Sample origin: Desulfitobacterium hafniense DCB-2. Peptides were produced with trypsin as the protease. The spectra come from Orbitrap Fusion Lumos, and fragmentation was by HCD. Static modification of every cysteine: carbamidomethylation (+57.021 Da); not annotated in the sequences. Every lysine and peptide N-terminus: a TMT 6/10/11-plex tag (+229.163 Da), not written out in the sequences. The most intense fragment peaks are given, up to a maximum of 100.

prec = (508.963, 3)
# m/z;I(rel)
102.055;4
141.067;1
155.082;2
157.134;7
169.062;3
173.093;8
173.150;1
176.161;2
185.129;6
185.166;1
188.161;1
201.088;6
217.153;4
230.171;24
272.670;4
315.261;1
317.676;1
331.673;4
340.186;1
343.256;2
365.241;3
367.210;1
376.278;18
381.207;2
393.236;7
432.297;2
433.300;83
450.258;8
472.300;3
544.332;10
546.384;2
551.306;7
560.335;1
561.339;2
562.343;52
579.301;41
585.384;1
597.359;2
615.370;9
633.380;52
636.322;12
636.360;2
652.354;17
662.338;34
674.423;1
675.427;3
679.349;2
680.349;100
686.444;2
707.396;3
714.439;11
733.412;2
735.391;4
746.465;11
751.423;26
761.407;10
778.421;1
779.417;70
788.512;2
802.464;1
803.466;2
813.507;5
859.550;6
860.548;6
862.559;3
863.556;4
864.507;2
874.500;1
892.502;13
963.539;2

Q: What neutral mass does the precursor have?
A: Mass (neutral) 1523.867 Da, computed as (m/z − 1.00728) × 3.

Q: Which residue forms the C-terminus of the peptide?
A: Lysine, i.e. K.

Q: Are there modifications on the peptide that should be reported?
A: No, there is none to report.

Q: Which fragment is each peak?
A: 376.278 [y_1] | 433.300 [y_2] | 217.153 [y_2++] | 562.343 [y_3] | 633.380 [y_4] | 746.465 [y_5] | 393.236 [b_1] | 450.258 [b_2] | 579.301 [b_3] | 680.349 [b_4] | 779.417 [b_5] | 892.502 [b_6] | 963.539 [b_7] | 544.332 [y_3-H2O] | 272.670 [y_3-H2O++] | 615.370 [y_4-H2O] | 662.338 [b_4-H2O] | 761.407 [b_5-H2O] | 874.500 [b_6-H2O] | 365.241 [a_1] | 551.306 [a_3] | 652.354 [a_4] | 751.423 [a_5] | 864.507 [a_6] | 157.134 [int(LA-CO)] | 173.093 [int(AE-CO)] | 185.129 [int(LA)] | 201.088 [int(AE)] | 102.055 [immonium E] | 230.171 [intact tag]

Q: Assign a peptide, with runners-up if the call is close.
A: {"YGETVLAEGK": "very strong, 99%"}

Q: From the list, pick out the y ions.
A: y1, y2, y3, y4 and y5.

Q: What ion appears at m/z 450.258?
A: You are looking at b_2 at m/z 450.258, which corresponds to the first 2 residues (YG), charge 1+.